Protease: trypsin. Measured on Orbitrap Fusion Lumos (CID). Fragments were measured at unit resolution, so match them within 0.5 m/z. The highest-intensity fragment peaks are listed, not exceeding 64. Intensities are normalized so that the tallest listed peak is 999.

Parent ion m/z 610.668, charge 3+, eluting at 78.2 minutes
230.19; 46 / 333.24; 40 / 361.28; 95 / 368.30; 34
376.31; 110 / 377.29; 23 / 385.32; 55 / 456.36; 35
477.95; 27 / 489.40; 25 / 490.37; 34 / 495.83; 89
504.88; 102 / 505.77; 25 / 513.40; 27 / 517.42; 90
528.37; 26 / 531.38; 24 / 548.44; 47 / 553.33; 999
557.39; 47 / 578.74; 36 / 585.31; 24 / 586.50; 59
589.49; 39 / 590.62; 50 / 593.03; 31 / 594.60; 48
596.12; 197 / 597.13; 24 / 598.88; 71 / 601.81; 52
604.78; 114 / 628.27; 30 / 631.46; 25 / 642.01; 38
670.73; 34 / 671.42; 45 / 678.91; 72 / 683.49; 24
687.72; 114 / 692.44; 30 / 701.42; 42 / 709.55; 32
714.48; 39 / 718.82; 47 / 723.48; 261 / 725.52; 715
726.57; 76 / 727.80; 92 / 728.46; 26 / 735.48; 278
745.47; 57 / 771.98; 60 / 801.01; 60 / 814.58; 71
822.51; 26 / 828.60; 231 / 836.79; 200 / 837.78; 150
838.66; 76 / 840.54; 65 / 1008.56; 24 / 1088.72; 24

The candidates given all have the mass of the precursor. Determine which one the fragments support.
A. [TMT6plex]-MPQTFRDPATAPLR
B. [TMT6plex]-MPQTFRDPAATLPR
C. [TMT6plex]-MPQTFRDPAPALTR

A = [TMT6plex]-MPQTFRDPATAPLR.

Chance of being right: 99%
Fragment matches:
  361.28 b1
  368.30 y3-17
  385.32 y3
  456.36 y4
  495.83 b6^2
  553.33 b7^2
  557.39 y5
  586.50 b3
  604.78 precursor-18^3
  723.48 b11^2
  725.52 y7
  726.57 y7+i
  735.48 y13^2
  771.98 b12^2
  822.51 y8-18
  828.60 b13^2
  840.54 y8